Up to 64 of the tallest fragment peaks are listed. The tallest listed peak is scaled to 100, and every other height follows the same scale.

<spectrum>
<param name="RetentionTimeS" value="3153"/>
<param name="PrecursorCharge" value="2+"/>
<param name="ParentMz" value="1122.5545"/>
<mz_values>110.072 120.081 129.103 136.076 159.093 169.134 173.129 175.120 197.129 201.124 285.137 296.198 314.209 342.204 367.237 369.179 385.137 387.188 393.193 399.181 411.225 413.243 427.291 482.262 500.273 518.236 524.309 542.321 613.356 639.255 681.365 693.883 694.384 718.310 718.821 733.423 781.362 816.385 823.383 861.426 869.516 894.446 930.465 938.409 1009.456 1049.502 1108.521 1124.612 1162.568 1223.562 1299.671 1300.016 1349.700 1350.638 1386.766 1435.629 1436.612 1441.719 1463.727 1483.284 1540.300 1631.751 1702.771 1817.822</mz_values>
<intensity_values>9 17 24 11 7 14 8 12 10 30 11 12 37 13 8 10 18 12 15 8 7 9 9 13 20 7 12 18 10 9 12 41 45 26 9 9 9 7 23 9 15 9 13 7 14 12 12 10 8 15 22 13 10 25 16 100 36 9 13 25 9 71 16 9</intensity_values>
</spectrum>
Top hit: SLILDAPVPDDVADALMDSMR
Estimated probability: 99%
Molecular formula: C95H158N24O34S2; Error: +5.8 ppm; Order not fixed by the main ion series: S1-L2, P7-V8, P9-D10, A15-L16, M17-D18, S19-M20
Fragment annotation: 1435.629 y13 | 1631.751 y15 | 314.209 b3 | 201.124 b2 | 718.310 y13(2+) | 823.383 y7 | 542.321 b5 | 1702.771 y16 | 1223.562 y11 | 393.193 y3 | 169.134 int(PV-CO) | 1009.456 y9 | 342.204 int(ILD) | 1108.521 y10 | 296.198 b3-H2O | 524.309 b5-H2O | 175.120 y1 | 197.129 int(PV) | 613.356 b6 | 639.255 y5 | 413.243 int(ILDA) | 1817.822 y17 | 427.291 b4 | 173.129 a2 | 938.409 y8 | 816.385 y15(2+)

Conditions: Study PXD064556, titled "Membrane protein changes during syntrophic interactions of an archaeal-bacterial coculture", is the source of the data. Organisms in this study: Nitratidesulfovibrio vulgaris str. Hildenborough and Methanococcus maripaludis S2. Experimental condition: material: whole cells; medium: CCMA medium, anaerobic, 37 °C; time: stationary phase. Digestion: trypsin. Mass spectrometer Orbitrap Exploris 480, fragmentation HCD.